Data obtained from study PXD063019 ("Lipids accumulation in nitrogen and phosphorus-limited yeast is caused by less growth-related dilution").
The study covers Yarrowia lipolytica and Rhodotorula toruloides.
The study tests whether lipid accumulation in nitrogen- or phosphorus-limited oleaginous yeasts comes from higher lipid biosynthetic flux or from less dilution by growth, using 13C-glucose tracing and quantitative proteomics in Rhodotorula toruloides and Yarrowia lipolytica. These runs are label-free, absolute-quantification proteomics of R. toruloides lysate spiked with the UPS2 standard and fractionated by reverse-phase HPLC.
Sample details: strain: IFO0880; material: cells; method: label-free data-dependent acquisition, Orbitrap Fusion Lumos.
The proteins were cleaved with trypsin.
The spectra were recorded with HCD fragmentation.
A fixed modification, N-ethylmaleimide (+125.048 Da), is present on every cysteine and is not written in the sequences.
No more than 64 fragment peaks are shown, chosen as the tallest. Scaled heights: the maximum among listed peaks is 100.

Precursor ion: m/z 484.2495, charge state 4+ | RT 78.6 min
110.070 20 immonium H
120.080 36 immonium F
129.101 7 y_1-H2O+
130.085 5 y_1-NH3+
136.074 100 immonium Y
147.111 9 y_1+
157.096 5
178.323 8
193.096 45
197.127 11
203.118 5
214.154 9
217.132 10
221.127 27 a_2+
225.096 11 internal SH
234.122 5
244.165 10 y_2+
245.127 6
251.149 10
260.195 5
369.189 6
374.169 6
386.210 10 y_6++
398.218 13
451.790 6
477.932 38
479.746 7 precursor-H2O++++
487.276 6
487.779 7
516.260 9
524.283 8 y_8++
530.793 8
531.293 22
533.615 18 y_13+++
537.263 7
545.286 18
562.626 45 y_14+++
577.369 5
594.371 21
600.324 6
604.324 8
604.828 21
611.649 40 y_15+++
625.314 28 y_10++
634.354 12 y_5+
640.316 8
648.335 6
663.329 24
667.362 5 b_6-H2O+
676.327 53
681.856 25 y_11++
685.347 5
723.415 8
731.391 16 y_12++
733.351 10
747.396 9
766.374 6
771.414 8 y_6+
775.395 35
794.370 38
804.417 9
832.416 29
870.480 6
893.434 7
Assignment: TFSHVISDLYHYINPK
Chance of being right: 0.99
Mods: none; Chemical formula: C91H132N22O25; Monoisotopic mass: 1932.9734 Da; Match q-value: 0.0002; Observed mass: 1932.969 Da